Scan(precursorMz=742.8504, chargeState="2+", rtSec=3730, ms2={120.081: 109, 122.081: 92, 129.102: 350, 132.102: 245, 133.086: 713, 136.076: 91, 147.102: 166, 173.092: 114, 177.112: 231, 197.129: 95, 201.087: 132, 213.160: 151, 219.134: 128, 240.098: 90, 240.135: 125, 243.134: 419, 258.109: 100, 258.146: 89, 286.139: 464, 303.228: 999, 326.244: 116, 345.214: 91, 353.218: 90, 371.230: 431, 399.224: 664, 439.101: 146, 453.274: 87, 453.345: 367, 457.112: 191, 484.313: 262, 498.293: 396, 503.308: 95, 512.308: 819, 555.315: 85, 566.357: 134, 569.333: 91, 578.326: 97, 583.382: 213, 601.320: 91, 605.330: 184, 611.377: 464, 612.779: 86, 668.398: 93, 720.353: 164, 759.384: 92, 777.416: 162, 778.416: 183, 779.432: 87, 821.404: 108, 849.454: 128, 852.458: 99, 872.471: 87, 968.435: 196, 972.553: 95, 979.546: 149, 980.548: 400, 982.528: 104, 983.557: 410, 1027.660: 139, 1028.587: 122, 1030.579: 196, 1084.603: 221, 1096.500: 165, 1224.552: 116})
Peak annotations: y1+ +L = 132.102 | b2+ +KE = 258.146 | b3+ +I = 371.230 | b5+ +SF = 605.330 | b6+ +D = 720.353 | b7+ +T = 821.404 | b8+ +M[Oxidation] = 968.435 | b9+ +Q = 1096.500 | b10+ +Q = 1224.552 | b10++ = 612.779 | y2-H2O+ = 243.134 | b2-H2O+ = 240.135 | b3-H2O+ = 353.218 | imm(F) = 120.081
Suggested sequence: KEISFDTM[Oxidation]QQEL (prob. 99%)
Formula: C63H101N15O24S; Calculated mass: 1483.6865 Da; Error: -0.1 ppm; Intensity explained: 19%; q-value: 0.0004; Taxon: Homo sapiens; Precursor neutral mass: 1483.686 Da; Order not fixed by the main ion series: K1-E2, S4-F5

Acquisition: Sample: Homo sapiens. Sample details: strain: HMy2.C1R transfected with HLA-B*40:02; material: B lymphoblastoid cells; extract: HLA class I-bound peptides (W6/32 immunoaffinity, acid elution). Undigested sample; no protease applied. The instrument in this experiment was Q Exactive; ions were fragmented by HCD.